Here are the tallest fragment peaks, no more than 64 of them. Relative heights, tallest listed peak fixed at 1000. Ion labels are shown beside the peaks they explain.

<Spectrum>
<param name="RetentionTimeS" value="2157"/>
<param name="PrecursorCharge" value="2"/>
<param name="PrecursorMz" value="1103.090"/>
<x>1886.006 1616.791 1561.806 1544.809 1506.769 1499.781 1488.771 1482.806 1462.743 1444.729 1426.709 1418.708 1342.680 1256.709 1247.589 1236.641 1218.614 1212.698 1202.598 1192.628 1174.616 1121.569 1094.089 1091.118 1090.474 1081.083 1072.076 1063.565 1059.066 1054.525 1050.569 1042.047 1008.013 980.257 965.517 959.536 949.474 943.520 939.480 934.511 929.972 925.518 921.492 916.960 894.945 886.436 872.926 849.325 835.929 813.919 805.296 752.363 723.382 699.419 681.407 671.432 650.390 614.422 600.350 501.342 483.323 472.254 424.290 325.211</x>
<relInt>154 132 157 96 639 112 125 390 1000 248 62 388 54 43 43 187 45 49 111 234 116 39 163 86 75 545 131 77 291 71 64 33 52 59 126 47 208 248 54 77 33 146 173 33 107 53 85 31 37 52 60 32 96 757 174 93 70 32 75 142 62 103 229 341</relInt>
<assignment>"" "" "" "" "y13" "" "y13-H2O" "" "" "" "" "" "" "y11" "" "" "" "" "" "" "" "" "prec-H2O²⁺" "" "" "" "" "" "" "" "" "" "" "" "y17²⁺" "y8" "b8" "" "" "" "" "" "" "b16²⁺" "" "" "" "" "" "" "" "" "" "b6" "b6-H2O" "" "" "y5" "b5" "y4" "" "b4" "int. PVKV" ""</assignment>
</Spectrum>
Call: FQPVKVPEPTVDETIQILK with an aluminium ion in place of three protons (+23.958 Da) (unlocalised) (fairly high)
Observed mass: 2204.165 Da

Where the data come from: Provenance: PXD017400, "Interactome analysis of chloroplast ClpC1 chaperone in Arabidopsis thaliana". Material from Arabidopsis thaliana was analysed. In vivo substrate trapping of the chloroplast chaperone CLPC1 in Arabidopsis thaliana. Rosette leaf extracts from plants expressing STREPII-tagged CLPC1 wild type or a Walker B trap mutant were affinity purified and analysed by gel-slice LC-MS/MS to find enriched interactors. Conditions of this sample: material: rosette leaf, StrepTactin affinity eluate. The digest was prepared with trypsin. Spectra were acquired on Q Exactive.